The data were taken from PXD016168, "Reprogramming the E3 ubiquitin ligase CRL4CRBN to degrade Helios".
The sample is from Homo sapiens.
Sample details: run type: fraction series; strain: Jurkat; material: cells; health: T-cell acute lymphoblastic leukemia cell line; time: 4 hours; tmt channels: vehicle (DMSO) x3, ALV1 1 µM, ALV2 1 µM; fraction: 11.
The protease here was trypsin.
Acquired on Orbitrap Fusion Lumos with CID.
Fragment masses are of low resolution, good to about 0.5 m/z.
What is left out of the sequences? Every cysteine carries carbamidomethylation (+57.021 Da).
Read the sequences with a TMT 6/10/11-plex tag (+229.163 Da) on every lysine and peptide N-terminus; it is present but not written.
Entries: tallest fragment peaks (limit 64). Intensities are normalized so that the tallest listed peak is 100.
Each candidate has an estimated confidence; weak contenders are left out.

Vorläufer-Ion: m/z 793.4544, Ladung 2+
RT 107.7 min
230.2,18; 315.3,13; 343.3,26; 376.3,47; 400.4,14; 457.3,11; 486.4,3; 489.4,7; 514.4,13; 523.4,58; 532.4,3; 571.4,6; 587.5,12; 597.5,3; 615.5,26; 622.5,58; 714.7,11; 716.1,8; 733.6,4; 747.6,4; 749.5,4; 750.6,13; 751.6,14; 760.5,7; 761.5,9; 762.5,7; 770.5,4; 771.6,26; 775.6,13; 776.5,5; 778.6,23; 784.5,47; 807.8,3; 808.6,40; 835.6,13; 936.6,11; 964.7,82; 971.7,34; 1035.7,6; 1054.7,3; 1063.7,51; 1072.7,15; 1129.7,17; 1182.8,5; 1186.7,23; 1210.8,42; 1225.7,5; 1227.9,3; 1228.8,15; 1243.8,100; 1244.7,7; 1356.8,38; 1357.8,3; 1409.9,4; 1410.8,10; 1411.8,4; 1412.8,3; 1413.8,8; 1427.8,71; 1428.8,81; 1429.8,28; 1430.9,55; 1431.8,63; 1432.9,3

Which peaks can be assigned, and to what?
y1 +K 376.3; y2 +F 523.4; y3 +V 622.5; y4 +E 751.6; y5 +G 808.6; y6 +Y 971.7; y7 +T 1072.7; y8 +G 1129.7; y9 +G 1186.7; y10 +G 1243.8; b1 +L 343.3; b2 +G 400.4; b3 +G 457.3; b4 +G 514.4; b5 +T 615.5; b6 +Y 778.6; b7 +G 835.6; b8 +E 964.7; b9 +V 1063.7; b10 +F 1210.8; y4-H2O 733.6; y7-H2O 1054.7; y10-H2O 1225.7; b5-H2O 597.5; b6-H2O 760.5; a1 315.3; a5 587.5; a6 750.6; a8 936.6; a9 1035.7; a10 1182.8; prec-H2O(2+) 784.5; y10 isotope 1244.7

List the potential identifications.
LGGGTYGEVFK
Reliability: 99%
Alternatives: none in contention

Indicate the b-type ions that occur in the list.
b1, b2, b3, b4, b5, b6, b7, b8, b9 and b10.